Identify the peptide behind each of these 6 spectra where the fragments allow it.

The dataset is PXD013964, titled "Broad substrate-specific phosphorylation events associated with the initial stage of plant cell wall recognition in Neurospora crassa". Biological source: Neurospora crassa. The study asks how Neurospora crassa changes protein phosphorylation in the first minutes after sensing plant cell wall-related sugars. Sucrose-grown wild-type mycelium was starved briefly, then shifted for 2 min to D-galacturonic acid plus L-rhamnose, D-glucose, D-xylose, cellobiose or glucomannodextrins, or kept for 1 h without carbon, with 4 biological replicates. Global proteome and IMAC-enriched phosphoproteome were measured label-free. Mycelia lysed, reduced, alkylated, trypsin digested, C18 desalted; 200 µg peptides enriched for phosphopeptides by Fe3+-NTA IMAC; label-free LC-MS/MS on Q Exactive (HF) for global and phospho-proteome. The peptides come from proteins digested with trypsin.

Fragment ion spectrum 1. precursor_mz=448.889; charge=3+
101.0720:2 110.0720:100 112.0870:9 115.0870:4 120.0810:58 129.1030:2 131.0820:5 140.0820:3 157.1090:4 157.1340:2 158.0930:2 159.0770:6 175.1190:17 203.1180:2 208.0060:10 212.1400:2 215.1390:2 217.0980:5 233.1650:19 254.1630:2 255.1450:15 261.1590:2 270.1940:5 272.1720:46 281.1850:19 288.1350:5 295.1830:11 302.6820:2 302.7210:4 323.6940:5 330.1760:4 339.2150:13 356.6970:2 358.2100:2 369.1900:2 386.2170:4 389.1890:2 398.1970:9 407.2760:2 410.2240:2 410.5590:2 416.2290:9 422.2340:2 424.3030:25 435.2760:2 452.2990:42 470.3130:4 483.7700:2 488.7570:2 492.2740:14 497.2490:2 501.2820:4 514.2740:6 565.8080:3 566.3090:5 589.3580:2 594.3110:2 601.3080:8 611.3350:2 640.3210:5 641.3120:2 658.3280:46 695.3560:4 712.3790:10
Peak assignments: imm H (110.0720) | y6 (658.3280) | y2 (272.1720) | b4-H3PO4 (452.2990) | y1 (175.1190) | y2-NH3 (255.1450) | b3-H3PO4 (339.2150) | b5-H3PO4^2+ (295.1830) | prec-H3PO4^3+ (416.2290) | y7^2+ (398.1970) | imm R-NH3 (112.0870) | y5 (601.3080) | y4 (514.2740) | b6-H3PO4^2+ (323.6940) | y6-H2O (640.3210) | b2 (270.1940) | y3 (386.2170) | y1-H2O (157.1090) | y1-NH3 (158.0930) | y3-NH3 (369.1900) | y2-H2O (254.1630) | imm Q (101.0720) | y4-NH3 (497.2490) | y7-H2O^2+ (389.1890) | b5-H3PO4 (589.3580)
First choice: RIS[Phospho]IHGSQNPR
Confidence: very high, 99%
Mods: phosphorylation on S3
Elemental formula: C52H90N21O19P
Backbone bonds with an ion: 8 of 10
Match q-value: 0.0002

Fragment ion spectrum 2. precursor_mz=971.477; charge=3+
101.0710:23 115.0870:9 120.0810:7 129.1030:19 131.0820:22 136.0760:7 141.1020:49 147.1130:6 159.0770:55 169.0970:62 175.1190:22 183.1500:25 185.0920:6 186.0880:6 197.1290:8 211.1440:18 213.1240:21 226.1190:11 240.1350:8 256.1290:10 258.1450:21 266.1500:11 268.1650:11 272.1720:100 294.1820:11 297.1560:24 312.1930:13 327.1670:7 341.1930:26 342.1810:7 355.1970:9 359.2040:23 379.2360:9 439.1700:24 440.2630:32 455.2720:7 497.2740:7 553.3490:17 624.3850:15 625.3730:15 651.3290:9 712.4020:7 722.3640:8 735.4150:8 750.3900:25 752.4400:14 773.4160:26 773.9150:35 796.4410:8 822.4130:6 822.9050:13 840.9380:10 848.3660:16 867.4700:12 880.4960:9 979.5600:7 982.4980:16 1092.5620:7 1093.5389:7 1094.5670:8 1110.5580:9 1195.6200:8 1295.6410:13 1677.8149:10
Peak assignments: y2 (272.1720) | int. PA (169.0970) | b2 (159.0770) | int. PA-CO (141.1020) | y4-H3PO4 (440.2630) | y3-H3PO4 (341.1930) | int. PL-CO (183.1500) | y3 (439.1700) | imm Q (101.0710) | a2 (131.0820) | y1 (175.1190) | b3 (258.1450) | int. PL (211.1440) | y5-H3PO4 (553.3490) | y9-H3PO4 (982.4980) | y6-H3PO4 (624.3850) | y7-H3PO4 (752.4400) | y12-H3PO4 (1295.6410) | int. PLT (312.1930) | y8-H3PO4 (867.4700) | int. AVP (268.1650) | int. PLT-H2O (294.1820) | int. PAP (266.1500) | y16-H3PO4 (1677.8149) | int. SPA (256.1290) | b4 (355.1970) | y5 (651.3290) | int. PAPL (379.2360) | y10-H3PO4 (1110.5580) | y6 (722.3640) | b3-H2O (240.1350) | int. VP (197.1290) | int. PLTAN (497.2740) | int. AN (186.0880) | int. SP (185.0920)
First choice: SAVPAPLTANKSPAVDGQQDDQALVS[Phospho]PR
Confidence: very high, 99%
Mods: phosphorylation on S26
Elemental formula: C120H199N36O46P
Backbone bonds with an ion: 8 of 27
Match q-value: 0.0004

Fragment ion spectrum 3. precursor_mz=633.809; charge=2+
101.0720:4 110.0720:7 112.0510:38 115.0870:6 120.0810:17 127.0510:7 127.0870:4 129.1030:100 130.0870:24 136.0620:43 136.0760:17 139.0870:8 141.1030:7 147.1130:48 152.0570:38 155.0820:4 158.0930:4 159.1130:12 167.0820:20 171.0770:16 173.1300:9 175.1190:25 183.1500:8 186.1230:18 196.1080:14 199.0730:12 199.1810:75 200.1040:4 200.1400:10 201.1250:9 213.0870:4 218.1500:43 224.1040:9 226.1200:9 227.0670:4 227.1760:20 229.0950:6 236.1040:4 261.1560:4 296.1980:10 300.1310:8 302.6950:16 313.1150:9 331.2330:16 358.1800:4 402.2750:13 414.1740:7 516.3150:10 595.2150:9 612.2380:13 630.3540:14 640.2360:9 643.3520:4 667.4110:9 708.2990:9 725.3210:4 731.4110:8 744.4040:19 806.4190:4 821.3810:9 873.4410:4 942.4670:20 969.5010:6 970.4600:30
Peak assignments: y1-H2O (129.1030) | a2 (199.1810) | y1 (147.1130) | y2 (218.1500) | y1-NH3 (130.0870) | y9-H3PO4 (942.4670) | b2 (227.1760) | y7 (744.4040) | y3 (331.2330) | y6 (630.3540) | y4 (402.2750) | b3-H3PO4 (296.1980) | y2-H2O (200.1400) | y5 (516.3150) | y2-NH3 (201.1250) | int. NNA (300.1310) | int. NNNA (414.1740) | y8 (873.4410)
First choice: LLS[Phospho]ENNNALAK
Confidence: very high, 99%
Mods: phosphorylation on S3
Elemental formula: C50H88N15O21P
Backbone bonds with an ion: 9 of 10
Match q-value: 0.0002

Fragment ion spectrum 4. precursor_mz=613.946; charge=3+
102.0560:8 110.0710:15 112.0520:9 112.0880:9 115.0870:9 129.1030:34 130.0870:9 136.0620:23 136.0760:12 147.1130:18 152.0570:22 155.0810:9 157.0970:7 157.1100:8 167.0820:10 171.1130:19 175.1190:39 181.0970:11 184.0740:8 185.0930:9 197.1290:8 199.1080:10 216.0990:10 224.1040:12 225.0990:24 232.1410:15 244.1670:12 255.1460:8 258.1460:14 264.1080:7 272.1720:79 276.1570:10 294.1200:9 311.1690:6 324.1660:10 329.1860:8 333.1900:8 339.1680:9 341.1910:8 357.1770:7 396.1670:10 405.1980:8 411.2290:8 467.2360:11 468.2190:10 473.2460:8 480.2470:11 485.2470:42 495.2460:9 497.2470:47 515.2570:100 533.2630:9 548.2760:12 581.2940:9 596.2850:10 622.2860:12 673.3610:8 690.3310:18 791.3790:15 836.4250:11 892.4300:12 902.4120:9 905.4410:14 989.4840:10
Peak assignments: y1-H2O (129.1030) | y1 (147.1130) | y6 (690.3310) | y7 (791.3790) | y2-H2O (258.1460) | y8 (892.4300) | y2 (276.1570) | y9 (989.4840) | y9^2+ (495.2460) | y1-NH3 (130.0870) | b4-H3PO4 (339.1680) | b2-H2O (155.0810) | prec-H3PO4^3+ (581.2940) | imm E (102.0560) | y3 (405.1980)
First choice: ATS[Phospho]PTAELPTTGVEEEK
Confidence: low, 60%
Other contenders: ATSPT[Phospho]AELPTTGVEEEK - very low, 20%; AT[Phospho]SPTAELPTTGVEEEK - very low, 15%
The fragments leave the site open.

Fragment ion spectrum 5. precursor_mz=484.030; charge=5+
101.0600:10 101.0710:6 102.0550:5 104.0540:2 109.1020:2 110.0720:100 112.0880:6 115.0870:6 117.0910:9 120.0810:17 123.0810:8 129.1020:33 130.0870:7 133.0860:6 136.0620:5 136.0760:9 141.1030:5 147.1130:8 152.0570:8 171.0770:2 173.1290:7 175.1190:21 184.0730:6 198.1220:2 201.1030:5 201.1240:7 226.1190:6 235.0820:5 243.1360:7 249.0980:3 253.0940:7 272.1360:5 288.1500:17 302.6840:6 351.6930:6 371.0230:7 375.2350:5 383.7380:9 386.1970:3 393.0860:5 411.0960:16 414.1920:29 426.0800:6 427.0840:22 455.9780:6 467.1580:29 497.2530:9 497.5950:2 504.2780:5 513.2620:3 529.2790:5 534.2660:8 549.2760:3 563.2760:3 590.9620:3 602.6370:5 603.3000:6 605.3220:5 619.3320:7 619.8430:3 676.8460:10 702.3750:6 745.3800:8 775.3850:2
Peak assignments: imm H (110.0720) | b4-H3PO4 (414.1920) | y1 (175.1190) | b2 (288.1500) | y11^2+ (676.8460) | y12^3+ (497.2530) | y12^2+ (745.3800) | y10^2+ (619.3320) | imm R-NH3 (112.0880) | imm Q (101.0710) | y6 (702.3750) | y6^2+ (351.6930) | imm E (102.0550) | y5 (605.3220) | y4 (504.2780) | y15^3+ (602.6370) | y3 (375.2350) | b5-H3PO4 (513.2620) | imm M (104.0540)
First choice: RMS[Phospho]GVSTQHDLERHPTELSR
Confidence: high, 90%
Other contenders: RMSGVS[Phospho]TQHDLERHPTELSR - very low, 5%
The fragments leave the site open.
Mods: phosphorylation on S3
Elemental formula: C95H159N34O36PS
Backbone bonds with an ion: 10 of 19
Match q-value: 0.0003

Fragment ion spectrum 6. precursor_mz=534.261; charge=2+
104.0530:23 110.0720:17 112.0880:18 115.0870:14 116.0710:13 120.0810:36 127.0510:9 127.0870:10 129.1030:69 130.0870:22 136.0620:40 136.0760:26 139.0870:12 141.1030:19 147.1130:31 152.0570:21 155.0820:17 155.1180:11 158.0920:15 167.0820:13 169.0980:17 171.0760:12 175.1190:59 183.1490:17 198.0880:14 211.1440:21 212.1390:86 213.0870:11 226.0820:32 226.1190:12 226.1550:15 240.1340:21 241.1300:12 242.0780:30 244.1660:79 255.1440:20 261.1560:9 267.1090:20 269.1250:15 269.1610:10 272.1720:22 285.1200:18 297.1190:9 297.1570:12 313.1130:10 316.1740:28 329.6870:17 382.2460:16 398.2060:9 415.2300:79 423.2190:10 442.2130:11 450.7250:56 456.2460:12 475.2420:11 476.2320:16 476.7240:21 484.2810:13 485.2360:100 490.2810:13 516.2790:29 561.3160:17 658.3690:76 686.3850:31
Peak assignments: y4 (415.2300) | y1-H2O (129.1030) | y7 (686.3850) | y1 (147.1130) | y5 (516.2790) | y1-NH3 (130.0870) | b2-H3PO4 (171.0760) | y4-NH3 (398.2060) | y2 (261.1560)
First choice: TS[Phospho]LGITPGNK
Confidence: moderate, 65%
Other contenders: T[Phospho]SLGITPGNK - very low, 25%
The fragments leave the site open.